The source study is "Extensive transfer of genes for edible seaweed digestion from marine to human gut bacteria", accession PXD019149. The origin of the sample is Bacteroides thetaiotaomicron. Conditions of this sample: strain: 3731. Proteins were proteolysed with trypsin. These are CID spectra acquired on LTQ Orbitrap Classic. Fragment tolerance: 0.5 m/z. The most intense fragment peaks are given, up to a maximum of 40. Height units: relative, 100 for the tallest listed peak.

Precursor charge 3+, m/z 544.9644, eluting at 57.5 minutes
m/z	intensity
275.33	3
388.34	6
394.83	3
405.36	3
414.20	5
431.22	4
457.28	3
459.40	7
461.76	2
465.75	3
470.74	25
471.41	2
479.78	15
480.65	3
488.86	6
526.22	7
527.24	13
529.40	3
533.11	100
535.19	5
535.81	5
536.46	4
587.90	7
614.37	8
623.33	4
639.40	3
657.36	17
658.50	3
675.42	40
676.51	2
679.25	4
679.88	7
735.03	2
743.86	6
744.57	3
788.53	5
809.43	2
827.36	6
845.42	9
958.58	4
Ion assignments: 275.33 (y2), 388.34 (y3), 459.40 (y4), 675.42 (y6), 788.53 (y7), 394.83 (y7 2+), 488.86 (y9 2+), 457.28 (b4), 657.36 (b6), 845.42 (b8), 958.58 (b9), 587.90 (b11 2+), 623.33 (b12 2+), 679.88 (b13 2+), 529.40 (y5-NH3), 527.24 (b5-NH3), 639.40 (b6-H2O), 470.74 (b9-H2O 2+), 614.37 (b12-H2O 2+), 479.78 (b9 2+ or y9-H2O 2+), 658.50 (b6 isotope), 676.51 (y6 isotope)
Peptide call: LSQQSLSTIESAIQK
Reliability: very strong
Mods: none; Elemental formula: C69H121N19O26; Calculated monoisotopic mass: 1631.8730 Da; Mass error: -1.0 ppm; Measured neutral mass: 1631.871 Da; Residues the ladder does not order: L1-Q4, S5-L6, S7-T8, E10-S11, Q14-K15